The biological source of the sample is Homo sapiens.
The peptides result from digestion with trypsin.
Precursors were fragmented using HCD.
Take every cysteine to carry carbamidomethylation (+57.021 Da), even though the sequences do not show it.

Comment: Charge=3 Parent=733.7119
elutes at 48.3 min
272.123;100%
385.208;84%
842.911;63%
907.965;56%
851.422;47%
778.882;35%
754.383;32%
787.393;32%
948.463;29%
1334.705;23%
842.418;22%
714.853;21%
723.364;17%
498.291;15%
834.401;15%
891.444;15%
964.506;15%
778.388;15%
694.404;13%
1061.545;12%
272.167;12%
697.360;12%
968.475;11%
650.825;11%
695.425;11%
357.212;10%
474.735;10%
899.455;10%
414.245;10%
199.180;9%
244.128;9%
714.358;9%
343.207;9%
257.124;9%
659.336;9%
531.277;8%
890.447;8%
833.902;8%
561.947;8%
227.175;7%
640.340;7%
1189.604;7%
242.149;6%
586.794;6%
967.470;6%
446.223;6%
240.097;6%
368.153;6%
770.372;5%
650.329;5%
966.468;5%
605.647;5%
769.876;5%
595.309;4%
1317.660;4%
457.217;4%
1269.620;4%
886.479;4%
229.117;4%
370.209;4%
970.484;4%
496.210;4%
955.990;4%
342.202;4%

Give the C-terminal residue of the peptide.
Arginine, R.

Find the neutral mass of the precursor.
Applying (m/z − 1.00728) × 3 yields 2198.114 Da.

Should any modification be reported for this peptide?
Yes, it carries carbamylation on the N-terminus.

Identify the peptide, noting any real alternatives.
[+43.0058]-DILLQQQQQLGHGGPEAAPR
Reliability: firm

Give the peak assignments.
343.207 [y3]; 414.245 [y4]; 640.340 [y6]; 697.360 [y7]; 754.383 [y8]; 891.444 [y9]; 446.223 [y9²⁺]; 948.463 [y10]; 474.735 [y10²⁺]; 1061.545 [y11]; 531.277 [y11²⁺]; 1189.604 [y12]; 595.309 [y12²⁺]; 1317.660 [y13]; 659.336 [y13²⁺]; 787.393 [y15²⁺]; 851.422 [y16²⁺]; 907.965 [y17²⁺]; 605.647 [y17³⁺]; 964.506 [y18²⁺]; 272.123 [b2]; 385.208 [b3]; 498.291 [b4]; 586.794 [y12-NH3²⁺]; 650.329 [y13-H2O²⁺]; 650.825 [y13-NH3²⁺]; 714.358 [y14-H2O²⁺]; 778.388 [y15-H2O²⁺]; 778.882 [y15-NH3²⁺]; 842.418 [y16-H2O²⁺]; 842.911 [y16-NH3²⁺]; 899.455 [y17-NH3²⁺]; 244.128 [a2]; 357.212 [a3]; 199.180 [int(IL-CO)]; 227.175 [int(IL)]; 242.149 [int(LQ)]; 257.124 [int(QQ)]; 370.209 [int(LQQ)]